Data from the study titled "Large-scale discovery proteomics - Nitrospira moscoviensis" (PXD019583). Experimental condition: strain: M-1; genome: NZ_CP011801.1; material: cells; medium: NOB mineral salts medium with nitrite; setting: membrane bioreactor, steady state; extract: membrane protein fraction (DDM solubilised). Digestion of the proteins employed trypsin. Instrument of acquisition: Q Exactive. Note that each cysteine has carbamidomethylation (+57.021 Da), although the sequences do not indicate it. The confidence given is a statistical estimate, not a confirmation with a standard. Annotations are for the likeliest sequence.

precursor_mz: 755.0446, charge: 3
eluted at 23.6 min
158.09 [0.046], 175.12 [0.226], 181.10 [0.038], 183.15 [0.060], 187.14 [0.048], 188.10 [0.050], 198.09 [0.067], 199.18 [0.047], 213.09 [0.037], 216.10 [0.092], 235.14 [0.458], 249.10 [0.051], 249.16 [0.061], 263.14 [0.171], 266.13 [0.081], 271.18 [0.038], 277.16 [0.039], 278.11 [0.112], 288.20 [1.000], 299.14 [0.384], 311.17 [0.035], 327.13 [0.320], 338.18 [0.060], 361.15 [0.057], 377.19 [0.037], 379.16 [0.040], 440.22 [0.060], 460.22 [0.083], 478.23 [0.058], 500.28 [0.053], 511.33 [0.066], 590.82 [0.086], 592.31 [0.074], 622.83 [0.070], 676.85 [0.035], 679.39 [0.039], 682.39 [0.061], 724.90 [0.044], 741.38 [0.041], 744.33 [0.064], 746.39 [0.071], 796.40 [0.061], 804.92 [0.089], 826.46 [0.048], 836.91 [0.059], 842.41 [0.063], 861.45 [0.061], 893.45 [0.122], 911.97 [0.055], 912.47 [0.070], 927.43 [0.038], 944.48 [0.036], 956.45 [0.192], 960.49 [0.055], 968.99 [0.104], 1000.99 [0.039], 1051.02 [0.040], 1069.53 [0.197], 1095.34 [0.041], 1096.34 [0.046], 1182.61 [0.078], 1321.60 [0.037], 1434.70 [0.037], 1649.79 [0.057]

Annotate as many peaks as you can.
y1 +R 175.12 | y2 +L 288.20 | y4 +PD 500.28 | y6 +VM(+15.99) 746.39 | y10^2+ 622.83 | y14^2+ 836.91 | y15^2+ +I 893.45 | y17^2+ +NT 1000.99 | b2 +VY 263.14 | b3 +N 377.19 | b4 +T 478.23 | y1-NH3 158.09 | y2-NH3 271.18 | y6-CH4SO 682.39 | y10-CH4SO^2+ 590.82 | y14-CH4SO^2+ 804.92 | y15-CH4SO^2+ 861.45 | y17-CH4SO^2+ 968.99 | b4-H2O 460.22 | a2 235.14 | internal NT-CO 188.10 | internal NT-H2O 198.09 | internal PD 213.09 | internal NT 216.10 | internal YN 278.11 | internal YNT-H2O 361.15 | internal YNT 379.16

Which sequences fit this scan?
VYNTIQQGDLRNDVM(+15.99)PDLR (99%)
Likely also present: YYILNSYTTTNR, charge 2, m/z 754.88; its peaks: b2 327.13 | b3 440.22 | y8 956.45 | y9 1069.53 | y10 1182.61